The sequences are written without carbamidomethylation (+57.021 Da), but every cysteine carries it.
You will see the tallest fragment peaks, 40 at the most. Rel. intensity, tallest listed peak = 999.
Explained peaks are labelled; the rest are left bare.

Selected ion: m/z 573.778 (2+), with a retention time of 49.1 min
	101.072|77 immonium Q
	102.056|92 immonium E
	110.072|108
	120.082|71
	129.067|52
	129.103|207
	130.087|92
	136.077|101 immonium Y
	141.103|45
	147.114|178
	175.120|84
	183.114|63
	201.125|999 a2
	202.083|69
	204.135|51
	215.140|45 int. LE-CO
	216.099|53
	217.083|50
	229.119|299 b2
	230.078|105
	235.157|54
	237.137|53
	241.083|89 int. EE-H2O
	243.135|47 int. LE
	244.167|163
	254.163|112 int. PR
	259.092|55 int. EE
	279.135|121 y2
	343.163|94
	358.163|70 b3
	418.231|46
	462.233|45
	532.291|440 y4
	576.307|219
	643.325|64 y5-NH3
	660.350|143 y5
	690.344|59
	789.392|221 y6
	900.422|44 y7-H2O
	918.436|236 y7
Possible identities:
1. DLEEQPRPY [very strong, 99%]
PTMs: none; Chemical formula: C50H75N13O18; Taxon: Candida albicans; Peptide ends: one end was not made by the enzyme; Residues whose order the peaks leave open: D1-L2, P6-R7, P8-Y9

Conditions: organism=Candida albicans. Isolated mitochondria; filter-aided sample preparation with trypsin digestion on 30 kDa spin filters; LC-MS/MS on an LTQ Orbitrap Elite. Experimental condition: material: isolated mitochondria; extract: FASP trypsin digest. Proteolysis was carried out with trypsin. MS2 spectra: HCD, acquired on LTQ Orbitrap Elite.